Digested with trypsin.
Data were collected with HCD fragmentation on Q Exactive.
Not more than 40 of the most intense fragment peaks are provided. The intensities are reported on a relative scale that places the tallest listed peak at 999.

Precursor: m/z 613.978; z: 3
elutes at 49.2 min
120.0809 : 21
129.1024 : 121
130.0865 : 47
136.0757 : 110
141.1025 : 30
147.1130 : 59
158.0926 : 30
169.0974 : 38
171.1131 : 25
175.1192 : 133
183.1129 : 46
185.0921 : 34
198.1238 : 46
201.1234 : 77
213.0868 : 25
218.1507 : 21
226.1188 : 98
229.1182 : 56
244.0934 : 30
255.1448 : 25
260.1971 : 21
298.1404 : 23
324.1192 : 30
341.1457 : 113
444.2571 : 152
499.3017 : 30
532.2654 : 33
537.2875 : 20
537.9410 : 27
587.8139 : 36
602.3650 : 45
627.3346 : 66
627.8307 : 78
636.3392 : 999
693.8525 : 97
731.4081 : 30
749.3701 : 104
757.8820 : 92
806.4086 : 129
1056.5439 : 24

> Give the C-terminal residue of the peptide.
R, that is, arginine.

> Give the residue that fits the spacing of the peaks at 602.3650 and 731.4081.
That is a gap of 129.0431, so it matches glutamate (E) (residue mass 129.0426).

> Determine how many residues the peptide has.
Residue count: 17.

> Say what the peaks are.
[(175.12, "y1"), (602.37, "y6"), (731.41, "y7"), (444.26, "y8++"), (537.29, "y10++"), (587.81, "y11++"), (636.34, "y12++"), (693.85, "y13++"), (757.88, "y14++"), (806.41, "y15++"), (537.94, "y15+++"), (229.12, "b2"), (158.09, "y1-NH3"), (1056.54, "y10-NH3"), (627.33, "y12-H2O++"), (627.83, "y12-NH3++"), (749.37, "y14-NH3++"), (201.12, "a2"), (171.11, "internal GI"), (185.09, "internal DP-CO"), (198.12, "internal PQ-CO"), (213.09, "internal DP"), (226.12, "internal PQ"), (244.09, "internal QD"), (341.15, "internal DPQ")]

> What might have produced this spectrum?
#1 IDPQDPTADREGGISLR - secure, 99%